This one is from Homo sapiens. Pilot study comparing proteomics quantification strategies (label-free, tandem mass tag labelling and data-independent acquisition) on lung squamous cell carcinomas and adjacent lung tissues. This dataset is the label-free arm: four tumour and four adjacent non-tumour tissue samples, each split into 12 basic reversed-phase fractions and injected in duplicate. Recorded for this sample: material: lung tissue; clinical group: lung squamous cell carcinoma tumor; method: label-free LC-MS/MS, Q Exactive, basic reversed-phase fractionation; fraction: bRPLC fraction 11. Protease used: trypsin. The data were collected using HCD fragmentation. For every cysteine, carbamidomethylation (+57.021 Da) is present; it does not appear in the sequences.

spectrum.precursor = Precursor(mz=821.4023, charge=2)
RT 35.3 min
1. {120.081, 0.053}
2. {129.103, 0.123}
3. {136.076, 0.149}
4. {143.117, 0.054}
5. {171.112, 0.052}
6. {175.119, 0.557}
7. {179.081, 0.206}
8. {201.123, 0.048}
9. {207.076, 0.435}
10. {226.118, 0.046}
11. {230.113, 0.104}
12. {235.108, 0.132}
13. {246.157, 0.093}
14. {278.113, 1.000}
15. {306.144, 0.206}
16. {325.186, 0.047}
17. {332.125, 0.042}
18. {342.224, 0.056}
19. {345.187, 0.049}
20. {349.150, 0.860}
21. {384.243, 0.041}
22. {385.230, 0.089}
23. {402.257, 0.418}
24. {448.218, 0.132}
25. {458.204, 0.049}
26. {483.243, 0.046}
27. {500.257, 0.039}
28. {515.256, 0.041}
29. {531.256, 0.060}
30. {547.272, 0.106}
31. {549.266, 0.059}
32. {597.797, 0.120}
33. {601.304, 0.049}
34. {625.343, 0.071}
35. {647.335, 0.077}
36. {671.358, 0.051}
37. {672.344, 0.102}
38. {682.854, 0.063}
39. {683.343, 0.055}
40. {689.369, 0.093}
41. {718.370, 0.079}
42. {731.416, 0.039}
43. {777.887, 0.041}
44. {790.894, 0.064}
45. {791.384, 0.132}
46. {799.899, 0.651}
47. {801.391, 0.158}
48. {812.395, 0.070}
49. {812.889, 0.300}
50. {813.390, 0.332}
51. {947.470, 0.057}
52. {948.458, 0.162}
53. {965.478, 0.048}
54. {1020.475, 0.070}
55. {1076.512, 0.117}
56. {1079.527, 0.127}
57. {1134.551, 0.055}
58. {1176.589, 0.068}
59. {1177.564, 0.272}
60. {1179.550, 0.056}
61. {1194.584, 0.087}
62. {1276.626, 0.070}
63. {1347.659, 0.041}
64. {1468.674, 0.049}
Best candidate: (carb)-YAAVTQFEATDARR
P(correct): 0.99
Modified residues: carbamylation on the N-terminus; Backbone bonds with an ion: 9 of 13
Fragment ions:
| m/z | ion |
|---|---|
| 120.081 | imm(F) |
| 136.076 | imm(Y) |
| 143.117 | int. AV-CO |
| 171.112 | int. AV |
| 175.119 | y1 |
| 179.081 | a1 |
| 201.123 | int. VT |
| 207.076 | b1 |
| 230.113 | int. TQ |
| 278.113 | b2 |
| 349.150 | b3 |
| 385.230 | y3-NH3 |
| 402.257 | y3 |
| 448.218 | b4 |
| 483.243 | y8^2 |
| 500.257 | y4-NH3 |
| 531.256 | b5-H2O |
| 547.272 | y9^2 |
| 549.266 | b5 |
| 597.797 | y10^2 |
| 601.304 | y5-NH3 |
| 647.335 | y11^2 |
| 671.358 | y6-H2O |
| 672.344 | y6-NH3 |
| 682.854 | y12^2 |
| 689.369 | y6 |
| 718.370 | y13^2 |
| 801.391 | y7-NH3 |
| 812.395 | precursor-H2O^2 |
| 812.889 | precursor-NH3^2 |
| 813.390 | precursor-NH3^2 iso1 |
| 947.470 | y8-H2O |
| 948.458 | y8-NH3 |
| 965.478 | y8 |
| 1076.512 | y9-NH3 |
| 1177.564 | y10-NH3 |
| 1194.584 | y10 |
| 1276.626 | y11-NH3 |
| 1347.659 | y12-NH3 |